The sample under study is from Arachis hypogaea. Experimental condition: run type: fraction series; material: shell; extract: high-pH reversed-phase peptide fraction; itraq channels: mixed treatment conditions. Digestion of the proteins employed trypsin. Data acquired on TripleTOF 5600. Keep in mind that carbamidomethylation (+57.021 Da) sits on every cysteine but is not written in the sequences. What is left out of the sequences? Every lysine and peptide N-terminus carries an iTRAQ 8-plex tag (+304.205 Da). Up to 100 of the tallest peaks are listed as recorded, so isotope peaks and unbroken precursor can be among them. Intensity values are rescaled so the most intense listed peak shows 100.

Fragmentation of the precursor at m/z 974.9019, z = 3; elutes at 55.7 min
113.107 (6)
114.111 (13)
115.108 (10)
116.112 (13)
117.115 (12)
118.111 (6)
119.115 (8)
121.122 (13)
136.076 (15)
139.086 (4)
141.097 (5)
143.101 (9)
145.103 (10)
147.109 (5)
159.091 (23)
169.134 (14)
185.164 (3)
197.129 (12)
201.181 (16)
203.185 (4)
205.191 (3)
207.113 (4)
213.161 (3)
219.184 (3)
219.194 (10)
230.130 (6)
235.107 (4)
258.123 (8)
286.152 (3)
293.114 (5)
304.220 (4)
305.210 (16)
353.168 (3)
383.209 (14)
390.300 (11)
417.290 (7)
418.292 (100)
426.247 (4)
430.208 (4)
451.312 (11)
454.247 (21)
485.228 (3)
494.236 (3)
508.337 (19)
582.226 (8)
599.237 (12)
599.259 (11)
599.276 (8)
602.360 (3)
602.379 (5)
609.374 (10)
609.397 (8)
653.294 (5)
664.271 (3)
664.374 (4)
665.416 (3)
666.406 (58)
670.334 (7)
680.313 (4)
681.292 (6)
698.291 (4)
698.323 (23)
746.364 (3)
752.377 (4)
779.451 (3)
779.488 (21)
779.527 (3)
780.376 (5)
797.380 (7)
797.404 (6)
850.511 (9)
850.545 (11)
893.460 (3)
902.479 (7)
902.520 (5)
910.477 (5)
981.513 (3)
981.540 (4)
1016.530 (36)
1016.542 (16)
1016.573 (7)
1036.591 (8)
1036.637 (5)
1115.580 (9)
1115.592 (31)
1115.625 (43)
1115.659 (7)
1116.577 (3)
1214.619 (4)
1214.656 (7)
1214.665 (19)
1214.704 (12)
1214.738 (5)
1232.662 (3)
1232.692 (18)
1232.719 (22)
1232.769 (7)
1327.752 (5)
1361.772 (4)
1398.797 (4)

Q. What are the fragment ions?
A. y1 +K (451.312) | y2 +G (508.337) | y3 +T (609.397) | y4 +G (666.406) | y5 +I (779.488) | y6 +A (850.545) | y7 +W (1036.591) | y9 +PV (1232.719) | y10 +E (1361.772) | b1 +I (418.292) | b3 +PS (602.379) | b5 +WN (902.520) | b6 +N (1016.542) | b7 +V (1115.625) | b8 +V (1214.665) | b9 +L (1327.752) | b10 +A (1398.797) | y9-H2O (1214.704) | a1 (390.300) | internal PV-CO (169.134) | internal VL-CO (185.164) | internal PV (197.129) | internal AY-CO (207.113) | internal VL (213.161) | internal AY (235.107) | internal WA (258.123) | internal VW (286.152) | internal YE (293.114) | internal PVW (383.209) | internal PSWNNV (698.323) | immonium Y (136.076) | immonium W (159.091) | intact tag (305.210) | reporter ion (113.107) | reporter ion (114.111) | reporter ion (115.108) | reporter ion (116.112) | reporter ion (117.115) | reporter ion (118.111) | reporter ion (119.115) | reporter ion (121.122)

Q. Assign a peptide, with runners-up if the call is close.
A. IPSWNNVVLAYEPVWAIGTGK
Assignment confidence: confident

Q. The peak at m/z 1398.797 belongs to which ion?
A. mz=1398.797; ion=b10; description=the first 10 residues (IPSWNNVVLA), charge 1+

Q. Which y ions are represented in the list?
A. y1, y2, y3, y4, y5, y6, y7, y9 and y10.

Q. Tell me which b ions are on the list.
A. b1, b3, b5, b6, b7, b8, b9 and b10.

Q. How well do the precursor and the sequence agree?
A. We calculate m/z 974.8828, so the error is +19.6 ppm.